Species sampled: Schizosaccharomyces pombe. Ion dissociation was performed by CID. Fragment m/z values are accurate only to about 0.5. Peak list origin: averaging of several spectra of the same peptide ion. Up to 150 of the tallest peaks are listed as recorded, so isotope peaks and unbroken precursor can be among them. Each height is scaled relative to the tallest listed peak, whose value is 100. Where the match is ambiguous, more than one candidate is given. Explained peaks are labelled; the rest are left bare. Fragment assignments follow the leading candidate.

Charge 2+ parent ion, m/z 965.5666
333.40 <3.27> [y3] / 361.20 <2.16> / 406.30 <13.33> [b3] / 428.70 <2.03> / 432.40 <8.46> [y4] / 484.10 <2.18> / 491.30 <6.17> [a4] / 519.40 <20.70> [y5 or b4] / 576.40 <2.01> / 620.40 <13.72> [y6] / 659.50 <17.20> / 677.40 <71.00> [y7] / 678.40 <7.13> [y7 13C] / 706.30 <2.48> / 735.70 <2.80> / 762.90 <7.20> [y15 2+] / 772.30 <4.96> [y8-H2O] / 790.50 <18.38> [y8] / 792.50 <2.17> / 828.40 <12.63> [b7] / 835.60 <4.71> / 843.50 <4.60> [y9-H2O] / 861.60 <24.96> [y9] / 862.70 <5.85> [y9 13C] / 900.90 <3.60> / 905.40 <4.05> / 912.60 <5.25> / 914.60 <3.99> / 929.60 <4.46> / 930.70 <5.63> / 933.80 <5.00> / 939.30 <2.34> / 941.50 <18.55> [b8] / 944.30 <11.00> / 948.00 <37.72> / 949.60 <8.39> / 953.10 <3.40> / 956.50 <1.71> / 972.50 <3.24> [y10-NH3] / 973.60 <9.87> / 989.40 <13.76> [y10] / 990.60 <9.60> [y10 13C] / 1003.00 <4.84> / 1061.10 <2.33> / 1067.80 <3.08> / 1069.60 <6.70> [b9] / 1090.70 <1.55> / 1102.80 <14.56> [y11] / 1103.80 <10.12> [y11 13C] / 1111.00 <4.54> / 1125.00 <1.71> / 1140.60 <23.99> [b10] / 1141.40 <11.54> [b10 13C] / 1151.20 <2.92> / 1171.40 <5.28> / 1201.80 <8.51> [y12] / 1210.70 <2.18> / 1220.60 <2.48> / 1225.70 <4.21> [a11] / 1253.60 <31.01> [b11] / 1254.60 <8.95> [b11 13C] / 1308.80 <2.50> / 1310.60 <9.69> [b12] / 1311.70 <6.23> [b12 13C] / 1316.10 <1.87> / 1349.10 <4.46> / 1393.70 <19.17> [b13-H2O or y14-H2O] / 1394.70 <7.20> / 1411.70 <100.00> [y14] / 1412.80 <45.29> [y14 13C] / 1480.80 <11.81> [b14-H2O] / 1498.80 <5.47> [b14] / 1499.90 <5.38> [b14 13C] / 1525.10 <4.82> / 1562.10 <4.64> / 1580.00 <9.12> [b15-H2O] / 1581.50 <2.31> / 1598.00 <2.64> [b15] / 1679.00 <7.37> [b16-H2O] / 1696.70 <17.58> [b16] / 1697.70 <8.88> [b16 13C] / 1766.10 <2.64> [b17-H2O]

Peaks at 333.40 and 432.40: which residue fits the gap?
Observed difference: 99.00. Matching residue: valine (V). Residue mass: 99.07.

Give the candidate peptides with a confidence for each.
- LEYLPIVLQALGTSVVSK | almost certain

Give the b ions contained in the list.
b3, b7, b8, b9, b10, b11, b12, b14, b15 and b16.

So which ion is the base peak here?
What appears at m/z 1411.70 is y14, namely the last 14 residues (PIVLQALGTSVVSK), charge 1+.